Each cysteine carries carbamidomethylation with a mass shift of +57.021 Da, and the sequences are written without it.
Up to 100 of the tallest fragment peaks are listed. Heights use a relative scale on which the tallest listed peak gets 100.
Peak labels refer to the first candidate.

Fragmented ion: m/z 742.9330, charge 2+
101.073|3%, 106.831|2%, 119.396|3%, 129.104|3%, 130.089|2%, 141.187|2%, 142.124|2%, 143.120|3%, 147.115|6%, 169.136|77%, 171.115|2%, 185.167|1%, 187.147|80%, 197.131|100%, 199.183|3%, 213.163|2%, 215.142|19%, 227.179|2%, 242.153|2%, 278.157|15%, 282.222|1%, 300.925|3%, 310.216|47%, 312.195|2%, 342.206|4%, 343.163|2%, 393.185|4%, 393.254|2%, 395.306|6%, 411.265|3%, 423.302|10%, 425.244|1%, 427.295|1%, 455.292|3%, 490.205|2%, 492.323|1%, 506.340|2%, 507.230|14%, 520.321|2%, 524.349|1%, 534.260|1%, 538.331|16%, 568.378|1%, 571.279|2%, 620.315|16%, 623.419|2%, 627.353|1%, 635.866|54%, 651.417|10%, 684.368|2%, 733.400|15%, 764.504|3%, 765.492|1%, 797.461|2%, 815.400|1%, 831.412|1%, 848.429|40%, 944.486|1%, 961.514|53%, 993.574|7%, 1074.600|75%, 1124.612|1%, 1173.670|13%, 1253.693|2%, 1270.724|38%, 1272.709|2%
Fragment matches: {"y1": 147.115, "y2": 278.157, "y3": 393.185, "y4": 507.230, "y5": 620.315, "y6": 733.400, "y7": 848.429, "y8": 961.514, "y9": 1074.600, "y10": 1173.670, "y11": 1270.724, "y11(2+)": 635.866, "b2": 215.142, "b3": 312.195, "b4": 411.265, "b5": 524.349, "y1-H2O": 129.104, "y1-NH3": 130.089, "y4-NH3": 490.205, "y8-NH3": 944.486, "y11-NH3": 1253.693, "y11-NH3(2+)": 627.353, "b2-H2O": 197.131, "b4-H2O": 393.254, "b5-H2O": 506.340, "a2": 187.147, "int(VI-CO)": 185.167, "int(IL-CO)": 199.183, "int(VI)": 213.163, "int(IL)": 227.179, "int(IPV)": 310.216, "int(ILD)": 342.206, "int(IND)": 343.163, "int(IPVI)": 423.302, "int(ILDI)": 455.292, "int(PVILD)": 538.331, "int(PVILDI)": 651.417}
Ranked matches: {"TIPVILDIINDMK": "99%"}
Theoretical neutral mass: 1483.8320 Da; Backbone bonds with an ion: 11 of 12; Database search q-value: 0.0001; Species: Carnobacterium maltaromaticum; Precursor neutral mass: 1483.851 Da; Residues whose order the peaks leave open: T1-I2

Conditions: Sample details: material: bacterial cells; medium: meat simulation medium; time: exponential growth phase. Proteolytic enzyme: trypsin. MS instrument: Q Exactive HF-X | fragmentation: HCD.